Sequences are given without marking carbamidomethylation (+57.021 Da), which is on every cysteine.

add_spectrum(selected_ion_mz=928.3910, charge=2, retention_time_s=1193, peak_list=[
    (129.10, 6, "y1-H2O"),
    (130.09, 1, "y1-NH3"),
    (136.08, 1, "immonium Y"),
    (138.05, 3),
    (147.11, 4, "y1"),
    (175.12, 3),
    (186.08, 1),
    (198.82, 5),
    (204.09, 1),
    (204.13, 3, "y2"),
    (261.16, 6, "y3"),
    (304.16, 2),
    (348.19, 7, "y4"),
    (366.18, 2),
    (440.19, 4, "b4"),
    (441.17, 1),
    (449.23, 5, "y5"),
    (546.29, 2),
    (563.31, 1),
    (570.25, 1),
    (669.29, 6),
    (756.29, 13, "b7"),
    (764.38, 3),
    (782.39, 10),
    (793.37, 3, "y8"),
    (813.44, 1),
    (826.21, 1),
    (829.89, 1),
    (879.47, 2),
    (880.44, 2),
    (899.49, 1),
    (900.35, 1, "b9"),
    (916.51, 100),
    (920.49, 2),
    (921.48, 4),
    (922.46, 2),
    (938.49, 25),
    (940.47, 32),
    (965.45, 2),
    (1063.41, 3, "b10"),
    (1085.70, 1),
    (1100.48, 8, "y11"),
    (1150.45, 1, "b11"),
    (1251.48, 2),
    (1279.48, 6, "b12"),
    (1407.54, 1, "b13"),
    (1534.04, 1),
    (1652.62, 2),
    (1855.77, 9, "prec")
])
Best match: [-17.0265]-QRGDNSDGSYSEQTSGGK
Probability: 99%
Other candidates: none close
Monoisotopic mass: 1854.7616 Da; Precursor error: +3.1 ppm; Intensity explained: 27%; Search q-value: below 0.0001; Neutral mass: 1854.767 Da; Order not shown by the fragments: Q1-D4, N5-D7, G8-S9

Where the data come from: The material is from Schistosoma mansoni. Recorded for this sample: material: esophageal fragment; time: adult, 45 days after mouse infection. The digesting enzyme was trypsin.